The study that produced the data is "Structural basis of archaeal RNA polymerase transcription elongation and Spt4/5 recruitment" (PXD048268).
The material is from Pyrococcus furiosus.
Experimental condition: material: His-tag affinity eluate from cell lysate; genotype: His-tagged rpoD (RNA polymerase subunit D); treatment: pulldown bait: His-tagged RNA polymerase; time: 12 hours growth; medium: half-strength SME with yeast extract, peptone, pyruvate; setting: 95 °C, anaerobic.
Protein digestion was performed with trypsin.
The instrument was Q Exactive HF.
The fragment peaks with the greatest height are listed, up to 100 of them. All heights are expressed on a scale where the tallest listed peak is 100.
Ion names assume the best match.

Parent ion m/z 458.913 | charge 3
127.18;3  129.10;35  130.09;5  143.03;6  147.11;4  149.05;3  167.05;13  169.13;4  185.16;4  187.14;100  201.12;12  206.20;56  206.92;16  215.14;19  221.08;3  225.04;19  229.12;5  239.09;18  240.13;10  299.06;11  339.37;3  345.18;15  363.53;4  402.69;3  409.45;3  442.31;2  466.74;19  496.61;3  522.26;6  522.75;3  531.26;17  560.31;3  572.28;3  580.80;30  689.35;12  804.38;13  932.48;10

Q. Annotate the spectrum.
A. 187.14 a2, 129.10 y1-H2O, 580.80 y9++, 466.74 y7++, 215.14 b2, 531.26 y8++, 345.18 y5++, 804.38 y6, 201.12 int VE-CO, 689.35 y5, 932.48 y7, 522.26 y8-H2O++, 229.12 int VE, 130.09 y1-NH3, 147.11 y1, 522.75 y8-NH3++, 560.31 y4, 572.28 y9-NH3++, 402.69 y6++

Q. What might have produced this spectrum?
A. TLVEKDERQEK
Confidence in the match: very strong

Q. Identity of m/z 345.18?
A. m/z: 345.18 | Ion: y5++ | Description: the last 5 residues (ERQEK), charge 2+

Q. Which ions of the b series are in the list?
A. b2.

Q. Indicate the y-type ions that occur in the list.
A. y1, y4, y5, y6, y7, y8 and y9.